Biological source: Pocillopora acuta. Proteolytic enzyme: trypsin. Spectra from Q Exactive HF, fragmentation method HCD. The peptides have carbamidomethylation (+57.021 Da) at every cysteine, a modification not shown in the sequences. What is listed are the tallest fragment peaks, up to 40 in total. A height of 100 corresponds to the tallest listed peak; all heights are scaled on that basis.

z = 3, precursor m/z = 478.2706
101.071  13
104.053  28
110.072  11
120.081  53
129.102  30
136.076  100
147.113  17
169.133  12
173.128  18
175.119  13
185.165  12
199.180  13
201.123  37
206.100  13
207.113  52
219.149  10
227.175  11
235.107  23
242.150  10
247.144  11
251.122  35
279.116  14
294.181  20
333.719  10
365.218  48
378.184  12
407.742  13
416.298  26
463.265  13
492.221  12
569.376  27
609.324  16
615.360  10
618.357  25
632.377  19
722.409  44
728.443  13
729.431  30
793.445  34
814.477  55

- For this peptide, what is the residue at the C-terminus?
  Lysine, written K.

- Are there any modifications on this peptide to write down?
  None to report.

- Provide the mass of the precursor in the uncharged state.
  Multiplying (m/z − 1.00728) by 3 gives a neutral mass of 1431.790 Da.

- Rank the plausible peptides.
  MFVLQPVSDIRK
Confidence: 99%

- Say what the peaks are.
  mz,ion
814.477,y7
120.081,imm(F)
251.122,a2
129.102,y1-H2O
104.053,imm(M)
416.298,y3
618.357,y5
147.113,y1
279.116,b2
101.071,imm(Q)
407.742,y7^2
378.184,b3

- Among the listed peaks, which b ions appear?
  b2 and b3.

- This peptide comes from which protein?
  Prefoldin subunit 1 (pdam_00015593, A0A3M6TE13, Pocillopora damicornis), residues 67 to 78.